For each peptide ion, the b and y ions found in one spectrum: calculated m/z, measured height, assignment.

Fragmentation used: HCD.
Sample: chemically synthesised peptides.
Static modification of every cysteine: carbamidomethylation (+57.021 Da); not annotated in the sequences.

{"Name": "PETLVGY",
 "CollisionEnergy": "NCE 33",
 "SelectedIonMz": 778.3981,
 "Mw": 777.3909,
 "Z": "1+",
 "mass_to_charge": [182.081,227.103,239.103,328.150,441.234,540.303,552.303,597.324],
 "int": [0.080,0.560,0.040,1.000,0.520,0.110,0.050,0.040],
 "ann": ["y1","b2","y2","b3","b4","b5","y5","b6"]}

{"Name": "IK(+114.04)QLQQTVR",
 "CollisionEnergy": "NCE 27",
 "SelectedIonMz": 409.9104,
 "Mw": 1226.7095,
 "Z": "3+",
 "mass_to_charge": [175.119,242.648,274.187,299.190,356.229,363.219,375.235,484.288,503.294,631.352,725.430,744.436],
 "int": [0.260,0.030,0.130,0.060,0.100,0.070,0.530,0.530,1.000,0.170,0.080,0.030],
 "ann": ["y1","b3(2+)","y2","b4(2+)","b2","b5(2+)","y3","b3","y4","y5","b5","y6"]}

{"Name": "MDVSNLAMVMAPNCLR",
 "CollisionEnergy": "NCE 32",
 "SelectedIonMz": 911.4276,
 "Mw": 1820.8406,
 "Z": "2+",
 "mass_to_charge": [175.119,247.075,288.203,346.143,433.175,659.329,660.302,730.366,731.339,861.407,862.380,960.475,961.448,1091.516,1092.489,1162.553,1275.637,1389.680,1476.712],
 "int": [0.100,0.200,0.030,0.120,0.030,0.570,0.120,0.510,0.070,0.870,0.060,0.630,0.060,0.840,0.030,1.000,0.200,0.140,0.120],
 "ann": ["y1","b2","y2","b3","b4","y5","b6","y6","b7","y7","b8","y8","b9","y9","b10","y10","y11","y12","y13"]}

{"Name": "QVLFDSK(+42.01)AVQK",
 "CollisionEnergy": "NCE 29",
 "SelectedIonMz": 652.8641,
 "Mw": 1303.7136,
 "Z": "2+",
 "mass_to_charge": [147.113,228.134,275.171,341.218,374.240,445.277,482.759,488.287,539.301,603.314,615.382,690.346,702.414,817.441,931.488,964.510,1077.594,1176.662],
 "int": [0.130,0.510,0.160,0.190,0.140,0.180,0.120,0.020,0.050,0.020,0.110,0.050,0.500,0.890,0.030,0.860,1.000,0.050],
 "ann": ["y1","b2","y2","b3","y3","y4","y8(2+)","b4","y9(2+)","b5","y5","b6","y6","y7","b8","y8","y9","y10"]}

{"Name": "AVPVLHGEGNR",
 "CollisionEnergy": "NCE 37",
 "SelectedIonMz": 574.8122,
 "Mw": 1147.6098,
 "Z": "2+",
 "mass_to_charge": [171.113,175.119,268.166,335.157,346.183,367.234,391.699,441.233,475.226,489.759,532.247,539.294,669.306,782.390,860.462,881.459,978.512],
 "int": [0.100,0.110,0.090,0.680,0.220,0.020,0.350,0.140,0.070,0.660,0.960,0.010,1.000,0.730,0.020,0.200,0.520],
 "ann": ["b2","y1","b3","y6(2+)","y3","b4","y7(2+)","y8(2+)","y4","y9(2+)","y5","y10(2+)","y6","y7","b9","y8","y9"]}

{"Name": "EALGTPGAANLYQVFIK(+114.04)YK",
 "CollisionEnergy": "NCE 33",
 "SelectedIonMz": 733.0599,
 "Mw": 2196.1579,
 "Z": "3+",
 "mass_to_charge": [147.113,201.087,310.176,314.171,371.193,406.737,472.240,520.300,552.314,601.832,626.314,665.398,697.352,715.396,750.914,768.389,786.433,812.466,814.943,863.470,882.432,911.535,913.994,942.504,995.516,1039.594,1158.579,1202.657,1286.638,1315.741,1429.784,1500.821,1571.858,1628.880],
 "int": [0.120,0.660,0.390,0.100,0.090,0.030,0.120,0.030,0.970,0.020,0.040,0.490,0.050,0.020,0.020,0.050,0.020,0.970,0.020,1.000,0.110,0.670,0.050,0.020,0.100,0.460,0.030,0.540,0.020,0.120,0.120,0.080,0.010,0.020],
 "ann": ["y1","b2","y2","b3","b4","y5(2+)","b5","y7(2+)","y3","y8(2+)","b7","y4","b8","y10(2+)","y11(2+)","b9","y12(2+)","y5","y13(2+)","y14(2+)","b10","y6","y15(2+)","y16(2+)","b11","y7","b12","y8","b13","y9","y10","y11","y12","y13"]}

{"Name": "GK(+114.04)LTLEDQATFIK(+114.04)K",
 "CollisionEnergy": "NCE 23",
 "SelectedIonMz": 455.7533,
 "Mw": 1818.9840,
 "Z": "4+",
 "mass_to_charge": [147.113,251.671,257.653,300.167,314.195,325.205,355.529,375.729,378.716,389.251,411.248,413.251,436.230,475.277,500.259,502.335,514.298,532.790,535.777,597.312,627.382,649.403,653.854,704.378,750.451,756.425,821.488,871.452,949.547,1064.573],
 "int": [0.210,0.070,0.320,0.340,0.120,0.180,0.080,0.190,0.070,0.550,0.170,0.590,0.170,0.110,0.100,0.720,0.640,0.380,0.090,0.590,0.440,1.000,0.580,0.160,0.700,0.150,0.450,0.070,0.060,0.110],
 "ann": ["y1","y3(2+)","b4(2+)","b2","b5(2+)","y4(2+)","y8(3+)","y5(2+)","b6(2+)","y2","y6(2+)","b3","b7(2+)","y7(2+)","b8(2+)","y3","b4","y8(2+)","b9(2+)","y9(2+)","b5","y4","y10(2+)","y11(2+)","y5","b6","y6","b7","y7","y8"]}

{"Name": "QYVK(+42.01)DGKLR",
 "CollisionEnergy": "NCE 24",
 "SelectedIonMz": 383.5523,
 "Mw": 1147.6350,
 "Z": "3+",
 "mass_to_charge": [175.119,208.653,237.163,288.203,292.129,294.677,379.730,391.198,416.298,429.264,473.319,510.795,588.346,758.452],
 "int": [0.040,0.010,0.480,0.140,0.010,0.130,1.000,0.020,0.030,0.620,0.120,0.090,0.190,0.050],
 "ann": ["y1","y3(2+)","y4(2+)","y2","b2","y5(2+)","y6(2+)","b3","y3","y7(2+)","y4","y8(2+)","y5","y6"]}

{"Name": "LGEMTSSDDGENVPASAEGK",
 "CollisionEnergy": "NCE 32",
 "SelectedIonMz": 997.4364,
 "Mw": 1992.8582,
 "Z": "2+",
 "mass_to_charge": [147.113,171.113,204.134,300.155,333.177,404.214,431.196,491.246,532.244,562.283,659.336,758.404,821.335,872.447,936.362,1001.490,1058.511,1173.538,1236.469,1288.565,1335.537,1375.597,1462.629,1563.677],
 "int": [0.020,0.080,0.100,0.220,0.080,0.070,0.020,0.140,0.020,0.040,1.000,0.070,0.010,0.050,0.010,0.020,0.060,0.050,0.020,0.060,0.020,0.060,0.060,0.050],
 "ann": ["y1","b2","y2","b3","y3","y4","b4","y5","b5","y6","y7","y8","b8","y9","b9","y10","y11","y12","b12","y13","b13","y14","y15","y16"]}